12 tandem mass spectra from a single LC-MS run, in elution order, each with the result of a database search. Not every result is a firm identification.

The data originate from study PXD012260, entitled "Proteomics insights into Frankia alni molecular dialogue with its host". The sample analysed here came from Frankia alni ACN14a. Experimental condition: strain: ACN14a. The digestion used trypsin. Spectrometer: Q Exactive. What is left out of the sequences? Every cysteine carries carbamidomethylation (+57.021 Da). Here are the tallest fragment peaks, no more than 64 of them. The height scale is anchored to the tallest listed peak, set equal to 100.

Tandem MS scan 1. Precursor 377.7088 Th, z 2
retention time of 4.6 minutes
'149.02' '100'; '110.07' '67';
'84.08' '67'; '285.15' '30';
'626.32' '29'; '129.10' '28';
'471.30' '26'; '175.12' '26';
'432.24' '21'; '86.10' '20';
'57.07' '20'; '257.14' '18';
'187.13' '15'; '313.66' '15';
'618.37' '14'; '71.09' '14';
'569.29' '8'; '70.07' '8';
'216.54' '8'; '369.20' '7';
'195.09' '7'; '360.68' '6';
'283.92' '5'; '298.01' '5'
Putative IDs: no peptide assigned
Precursor neutral mass: 753.403 Da

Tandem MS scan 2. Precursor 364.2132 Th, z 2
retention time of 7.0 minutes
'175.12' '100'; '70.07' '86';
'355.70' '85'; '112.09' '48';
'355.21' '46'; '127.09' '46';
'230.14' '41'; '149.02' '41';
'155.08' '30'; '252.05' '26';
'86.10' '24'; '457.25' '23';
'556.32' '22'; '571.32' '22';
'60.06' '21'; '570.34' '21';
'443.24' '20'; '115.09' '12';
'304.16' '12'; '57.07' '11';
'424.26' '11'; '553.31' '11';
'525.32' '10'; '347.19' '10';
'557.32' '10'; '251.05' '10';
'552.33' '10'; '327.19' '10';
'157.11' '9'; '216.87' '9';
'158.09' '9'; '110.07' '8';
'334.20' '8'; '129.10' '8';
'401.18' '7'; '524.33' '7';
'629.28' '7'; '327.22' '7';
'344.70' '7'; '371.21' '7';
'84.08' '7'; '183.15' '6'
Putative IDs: no confident match
Precursor neutral mass: 726.412 Da

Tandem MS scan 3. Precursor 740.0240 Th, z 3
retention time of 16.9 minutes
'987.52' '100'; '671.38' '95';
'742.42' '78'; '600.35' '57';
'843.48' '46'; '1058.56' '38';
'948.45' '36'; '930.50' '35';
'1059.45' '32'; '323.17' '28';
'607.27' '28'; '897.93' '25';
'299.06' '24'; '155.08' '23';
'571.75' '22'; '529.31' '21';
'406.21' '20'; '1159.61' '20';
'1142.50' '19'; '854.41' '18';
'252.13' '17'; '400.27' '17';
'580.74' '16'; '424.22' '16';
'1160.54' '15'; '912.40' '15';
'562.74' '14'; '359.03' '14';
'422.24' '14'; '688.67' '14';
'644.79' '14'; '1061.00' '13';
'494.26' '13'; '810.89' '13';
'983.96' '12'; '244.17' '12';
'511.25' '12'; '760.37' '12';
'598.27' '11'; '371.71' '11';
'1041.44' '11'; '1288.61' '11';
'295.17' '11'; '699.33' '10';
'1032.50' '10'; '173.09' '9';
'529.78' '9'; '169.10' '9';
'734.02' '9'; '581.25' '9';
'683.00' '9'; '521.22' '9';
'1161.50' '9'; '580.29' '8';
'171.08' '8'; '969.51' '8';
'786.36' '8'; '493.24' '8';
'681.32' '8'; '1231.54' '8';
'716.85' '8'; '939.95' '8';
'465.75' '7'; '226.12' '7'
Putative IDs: none found
Precursor neutral mass: 2217.050 Da

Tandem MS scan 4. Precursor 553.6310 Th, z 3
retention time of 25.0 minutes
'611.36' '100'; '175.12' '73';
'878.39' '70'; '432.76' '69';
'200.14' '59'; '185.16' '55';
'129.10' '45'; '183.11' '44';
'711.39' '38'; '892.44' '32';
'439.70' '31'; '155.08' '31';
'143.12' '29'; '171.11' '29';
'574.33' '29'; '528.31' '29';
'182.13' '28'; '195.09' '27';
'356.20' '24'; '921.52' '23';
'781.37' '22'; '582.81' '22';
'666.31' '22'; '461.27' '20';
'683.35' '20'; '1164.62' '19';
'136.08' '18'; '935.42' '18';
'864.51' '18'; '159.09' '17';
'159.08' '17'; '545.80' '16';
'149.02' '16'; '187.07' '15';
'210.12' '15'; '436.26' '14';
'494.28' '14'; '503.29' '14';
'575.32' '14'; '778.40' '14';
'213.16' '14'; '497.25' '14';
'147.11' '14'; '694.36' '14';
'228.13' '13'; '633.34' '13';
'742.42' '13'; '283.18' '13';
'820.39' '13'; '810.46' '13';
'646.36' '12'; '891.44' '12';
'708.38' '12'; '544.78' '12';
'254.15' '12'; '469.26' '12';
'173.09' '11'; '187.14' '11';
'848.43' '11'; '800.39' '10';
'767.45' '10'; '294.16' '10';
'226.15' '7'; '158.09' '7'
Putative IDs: unassigned
Precursor neutral mass: 1657.871 Da
Seems to contain ions of: HGVVTPEQVHASLQR/3 at m/z 553.30, with y1 175.12, b2 195.09, b3 294.16, b5 494.28, y4 503.29, y5 574.33, y6 711.39, y7 810.46

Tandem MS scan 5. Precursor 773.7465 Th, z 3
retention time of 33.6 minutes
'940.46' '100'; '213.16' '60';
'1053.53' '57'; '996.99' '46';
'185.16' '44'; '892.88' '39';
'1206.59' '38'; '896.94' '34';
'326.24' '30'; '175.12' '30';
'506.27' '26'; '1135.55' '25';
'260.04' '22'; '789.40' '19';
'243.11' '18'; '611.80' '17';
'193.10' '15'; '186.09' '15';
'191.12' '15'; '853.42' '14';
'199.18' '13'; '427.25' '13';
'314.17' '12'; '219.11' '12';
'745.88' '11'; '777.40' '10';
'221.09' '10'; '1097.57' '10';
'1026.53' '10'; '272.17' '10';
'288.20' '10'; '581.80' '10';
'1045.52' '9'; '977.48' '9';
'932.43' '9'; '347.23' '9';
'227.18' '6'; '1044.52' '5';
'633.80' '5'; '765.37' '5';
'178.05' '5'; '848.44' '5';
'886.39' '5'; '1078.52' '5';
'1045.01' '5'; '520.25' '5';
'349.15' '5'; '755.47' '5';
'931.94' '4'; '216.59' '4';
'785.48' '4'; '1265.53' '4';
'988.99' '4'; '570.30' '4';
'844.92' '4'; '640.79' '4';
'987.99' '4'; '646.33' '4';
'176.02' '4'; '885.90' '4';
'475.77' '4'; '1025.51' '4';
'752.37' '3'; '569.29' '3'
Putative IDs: unassigned
Precursor neutral mass: 2318.218 Da

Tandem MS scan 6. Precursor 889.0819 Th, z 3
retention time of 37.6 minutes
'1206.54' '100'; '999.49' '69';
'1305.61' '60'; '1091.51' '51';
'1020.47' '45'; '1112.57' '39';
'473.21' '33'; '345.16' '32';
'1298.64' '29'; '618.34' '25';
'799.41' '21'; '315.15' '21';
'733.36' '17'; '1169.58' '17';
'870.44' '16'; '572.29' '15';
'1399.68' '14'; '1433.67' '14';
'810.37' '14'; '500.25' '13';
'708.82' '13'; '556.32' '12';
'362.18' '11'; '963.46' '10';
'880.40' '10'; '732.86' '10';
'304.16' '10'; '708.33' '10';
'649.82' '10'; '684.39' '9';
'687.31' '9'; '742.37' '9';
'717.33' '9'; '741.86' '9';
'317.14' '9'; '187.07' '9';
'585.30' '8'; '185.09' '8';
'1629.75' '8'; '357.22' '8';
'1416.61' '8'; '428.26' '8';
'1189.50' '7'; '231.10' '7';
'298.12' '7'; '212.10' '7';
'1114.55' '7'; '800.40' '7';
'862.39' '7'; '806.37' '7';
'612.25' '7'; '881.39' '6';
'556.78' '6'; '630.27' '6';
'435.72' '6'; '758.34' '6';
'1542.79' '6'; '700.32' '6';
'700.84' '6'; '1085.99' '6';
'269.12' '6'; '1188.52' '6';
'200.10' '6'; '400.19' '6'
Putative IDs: no confident match
Precursor neutral mass: 2664.224 Da
Seems to contain ions of: TGWQVDAGTEDWKER/2 at m/z 889.41, with y2 304.16, b3 345.16, b4 473.21, y4 618.34, b6 687.31, y5 733.36, y7 963.46, y8 1020.47, y9 1091.51, y10 1206.54, y11 1305.61, y12 1433.67

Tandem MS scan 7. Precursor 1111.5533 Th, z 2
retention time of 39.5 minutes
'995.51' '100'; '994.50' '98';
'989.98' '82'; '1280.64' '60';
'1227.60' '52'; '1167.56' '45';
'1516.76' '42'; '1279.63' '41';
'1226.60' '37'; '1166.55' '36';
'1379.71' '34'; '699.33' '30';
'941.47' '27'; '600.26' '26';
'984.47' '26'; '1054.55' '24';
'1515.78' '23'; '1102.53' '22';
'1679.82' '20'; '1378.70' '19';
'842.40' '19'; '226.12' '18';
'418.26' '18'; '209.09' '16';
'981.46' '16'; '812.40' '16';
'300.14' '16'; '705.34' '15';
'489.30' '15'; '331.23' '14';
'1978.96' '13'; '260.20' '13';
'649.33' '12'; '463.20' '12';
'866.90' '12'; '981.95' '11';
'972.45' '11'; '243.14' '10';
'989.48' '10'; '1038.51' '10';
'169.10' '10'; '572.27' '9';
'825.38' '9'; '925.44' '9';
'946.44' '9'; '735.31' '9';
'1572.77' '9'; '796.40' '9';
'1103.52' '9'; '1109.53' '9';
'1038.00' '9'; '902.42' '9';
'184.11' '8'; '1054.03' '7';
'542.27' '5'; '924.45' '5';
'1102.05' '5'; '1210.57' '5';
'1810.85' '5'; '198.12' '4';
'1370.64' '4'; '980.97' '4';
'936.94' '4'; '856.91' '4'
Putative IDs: none found
Precursor neutral mass: 2221.092 Da

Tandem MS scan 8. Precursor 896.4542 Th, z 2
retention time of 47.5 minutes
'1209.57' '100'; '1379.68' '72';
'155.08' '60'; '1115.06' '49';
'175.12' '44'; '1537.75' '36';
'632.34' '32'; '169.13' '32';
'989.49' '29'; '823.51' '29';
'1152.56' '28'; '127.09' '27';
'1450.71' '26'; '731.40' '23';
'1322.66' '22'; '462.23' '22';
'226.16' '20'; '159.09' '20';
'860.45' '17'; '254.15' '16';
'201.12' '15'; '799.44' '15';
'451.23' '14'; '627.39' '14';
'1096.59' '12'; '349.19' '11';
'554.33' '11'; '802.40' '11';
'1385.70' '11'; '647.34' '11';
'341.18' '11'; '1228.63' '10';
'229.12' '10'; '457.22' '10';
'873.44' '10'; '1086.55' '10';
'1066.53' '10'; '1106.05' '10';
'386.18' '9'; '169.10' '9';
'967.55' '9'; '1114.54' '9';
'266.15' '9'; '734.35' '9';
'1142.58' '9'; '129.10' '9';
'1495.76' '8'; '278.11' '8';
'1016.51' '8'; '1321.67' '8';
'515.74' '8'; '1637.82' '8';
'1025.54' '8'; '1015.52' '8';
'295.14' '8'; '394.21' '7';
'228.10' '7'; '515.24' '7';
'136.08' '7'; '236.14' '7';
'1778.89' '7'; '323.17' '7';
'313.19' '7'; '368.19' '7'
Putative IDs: no reliable match
Precursor neutral mass: 1790.894 Da
Seems to contain ions of: GPVSAGLGYEEVGIATDR/2 at m/z 895.95, with b2 155.08, y1 175.12, b3 254.15, b4 341.18, y6 632.34, y7 731.40, y8 860.45, y9 989.49, y10 1152.56, y11 1209.57, y12 1322.66, y13 1379.68, y15 1537.75

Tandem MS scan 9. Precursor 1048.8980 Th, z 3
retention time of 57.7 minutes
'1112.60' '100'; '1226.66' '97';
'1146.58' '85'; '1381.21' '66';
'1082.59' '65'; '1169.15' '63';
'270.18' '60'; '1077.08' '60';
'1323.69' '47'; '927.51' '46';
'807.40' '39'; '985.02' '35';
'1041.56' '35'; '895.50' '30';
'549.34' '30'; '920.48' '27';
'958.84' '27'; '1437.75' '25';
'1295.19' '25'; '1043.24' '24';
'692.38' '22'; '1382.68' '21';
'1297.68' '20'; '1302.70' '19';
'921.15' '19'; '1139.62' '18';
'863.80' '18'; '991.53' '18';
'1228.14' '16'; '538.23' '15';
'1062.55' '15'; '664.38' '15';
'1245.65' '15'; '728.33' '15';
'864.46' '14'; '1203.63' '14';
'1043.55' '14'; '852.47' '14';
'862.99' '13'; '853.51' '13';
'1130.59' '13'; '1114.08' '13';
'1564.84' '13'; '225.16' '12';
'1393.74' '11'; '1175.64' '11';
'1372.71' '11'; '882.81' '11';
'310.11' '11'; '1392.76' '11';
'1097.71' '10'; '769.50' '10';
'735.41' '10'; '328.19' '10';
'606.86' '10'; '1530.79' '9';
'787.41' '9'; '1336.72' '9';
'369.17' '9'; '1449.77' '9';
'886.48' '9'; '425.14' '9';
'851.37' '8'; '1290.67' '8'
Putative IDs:
1. AVVIDGHDIAAIDEALAGAEDATRPTVILAR selected as M+1 - good
Precursor neutral mass: 3143.672 Da (M+1 peak)
Assignments:
'1112.60' '100' = y22²⁺; '1226.66' '97' = y24²⁺;
'1146.58' '85' = none; '1381.21' '66' = y27²⁺;
'1082.59' '65' = none; '1169.15' '63' = y23²⁺;
'270.18' '60' = b3; '1077.08' '60' = y21²⁺;
'1323.69' '47' = y26²⁺; '927.51' '46' = y18²⁺;
'807.40' '39' = b8; '985.02' '35' = y19²⁺;
'1041.56' '35' = y20²⁺; '895.50' '30' = none;
'549.34' '30' = y10²⁺; '920.48' '27' = b9;
'958.84' '27' = y28³⁺; '1437.75' '25' = y28²⁺;
'1295.19' '25' = y25²⁺; '1043.24' '24' = none;
'692.38' '22' = b7; '1382.68' '21' = none;
'1297.68' '20' = none; '1302.70' '19' = none;
'921.15' '19' = none; '1139.62' '18' = none;
'863.80' '18' = none; '991.53' '18' = b10;
'1228.14' '16' = none; '538.23' '15' = none;
'1062.55' '15' = b11; '664.38' '15' = a7;
'1245.65' '15' = none; '728.33' '15' = none;
'864.46' '14' = none; '1203.63' '14' = none;
'1043.55' '14' = none; '852.47' '14' = none;
'862.99' '13' = y17²⁺; '853.51' '13' = none;
'1130.59' '13' = none; '1114.08' '13' = none;
'1564.84' '13' = none; '225.16' '12' = none;
'1393.74' '11' = none; '1175.64' '11' = b12;
'1372.71' '11' = y27-NH3²⁺; '882.81' '11' = none;
'310.11' '11' = DGH internal; '1392.76' '11' = none;
'1097.71' '10' = none; '769.50' '10' = y7;
'735.41' '10' = y14²⁺; '328.19' '10' = VID internal;
'606.86' '10' = y11²⁺; '1530.79' '9' = none;
'787.41' '9' = none; '1336.72' '9' = none;
'369.17' '9' = none; '1449.77' '9' = b29²⁺;
'886.48' '9' = none; '425.14' '9' = DGHD internal;
'851.37' '8' = none; '1290.67' '8' = b13

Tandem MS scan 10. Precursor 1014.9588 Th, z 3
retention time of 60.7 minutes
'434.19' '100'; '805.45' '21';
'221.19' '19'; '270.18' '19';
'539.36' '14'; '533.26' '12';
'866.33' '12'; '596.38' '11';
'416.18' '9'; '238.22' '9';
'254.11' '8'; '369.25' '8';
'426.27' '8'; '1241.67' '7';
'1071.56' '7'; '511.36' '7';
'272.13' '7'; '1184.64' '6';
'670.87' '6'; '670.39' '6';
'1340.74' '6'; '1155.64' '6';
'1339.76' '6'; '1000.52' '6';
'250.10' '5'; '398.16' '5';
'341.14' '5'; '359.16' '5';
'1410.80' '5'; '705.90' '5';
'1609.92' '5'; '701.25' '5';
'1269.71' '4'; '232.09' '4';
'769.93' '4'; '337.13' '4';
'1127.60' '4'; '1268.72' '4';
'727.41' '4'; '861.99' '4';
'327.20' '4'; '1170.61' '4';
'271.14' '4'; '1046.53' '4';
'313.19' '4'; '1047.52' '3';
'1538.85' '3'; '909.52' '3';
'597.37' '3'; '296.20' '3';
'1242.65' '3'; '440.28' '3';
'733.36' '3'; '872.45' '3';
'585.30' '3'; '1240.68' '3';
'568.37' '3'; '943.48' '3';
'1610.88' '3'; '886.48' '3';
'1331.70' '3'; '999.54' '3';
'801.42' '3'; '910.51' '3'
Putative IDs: unknown
Precursor neutral mass: 3041.855 Da

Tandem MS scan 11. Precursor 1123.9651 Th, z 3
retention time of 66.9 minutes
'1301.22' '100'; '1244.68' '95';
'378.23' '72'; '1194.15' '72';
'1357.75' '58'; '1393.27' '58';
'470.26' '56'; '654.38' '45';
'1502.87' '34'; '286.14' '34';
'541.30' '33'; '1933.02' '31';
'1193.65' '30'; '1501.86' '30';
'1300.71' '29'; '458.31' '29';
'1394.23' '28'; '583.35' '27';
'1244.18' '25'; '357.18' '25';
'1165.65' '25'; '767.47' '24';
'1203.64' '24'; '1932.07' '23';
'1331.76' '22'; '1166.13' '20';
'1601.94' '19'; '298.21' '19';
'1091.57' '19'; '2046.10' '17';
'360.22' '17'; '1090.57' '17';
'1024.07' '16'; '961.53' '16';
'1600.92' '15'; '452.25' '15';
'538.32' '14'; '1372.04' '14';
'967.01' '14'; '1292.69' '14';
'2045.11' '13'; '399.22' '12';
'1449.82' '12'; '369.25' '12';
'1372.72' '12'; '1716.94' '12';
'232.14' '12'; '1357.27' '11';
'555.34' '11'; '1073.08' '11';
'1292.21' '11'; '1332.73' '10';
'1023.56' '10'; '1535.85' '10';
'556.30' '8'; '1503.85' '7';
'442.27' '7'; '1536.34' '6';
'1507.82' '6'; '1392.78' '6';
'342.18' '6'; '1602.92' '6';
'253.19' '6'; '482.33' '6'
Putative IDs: unidentified
Precursor neutral mass: 3368.873 Da

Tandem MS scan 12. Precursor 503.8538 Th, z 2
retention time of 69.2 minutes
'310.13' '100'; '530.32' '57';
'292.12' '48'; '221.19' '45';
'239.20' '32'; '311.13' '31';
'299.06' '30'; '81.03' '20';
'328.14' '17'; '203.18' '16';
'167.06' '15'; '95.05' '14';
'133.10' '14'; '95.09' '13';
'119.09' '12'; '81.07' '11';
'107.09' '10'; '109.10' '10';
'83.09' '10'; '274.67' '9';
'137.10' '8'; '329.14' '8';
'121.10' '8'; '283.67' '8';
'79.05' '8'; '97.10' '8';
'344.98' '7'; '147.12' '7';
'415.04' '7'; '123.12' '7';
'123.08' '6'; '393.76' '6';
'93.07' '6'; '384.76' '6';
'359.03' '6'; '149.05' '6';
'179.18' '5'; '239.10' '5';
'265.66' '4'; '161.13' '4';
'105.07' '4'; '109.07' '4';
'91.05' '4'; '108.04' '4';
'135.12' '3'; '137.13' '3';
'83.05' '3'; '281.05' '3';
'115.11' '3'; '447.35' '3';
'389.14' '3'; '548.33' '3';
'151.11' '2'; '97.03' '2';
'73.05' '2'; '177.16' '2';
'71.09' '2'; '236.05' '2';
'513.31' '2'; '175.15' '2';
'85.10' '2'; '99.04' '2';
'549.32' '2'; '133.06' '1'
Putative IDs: unidentified
Precursor neutral mass: 1005.693 Da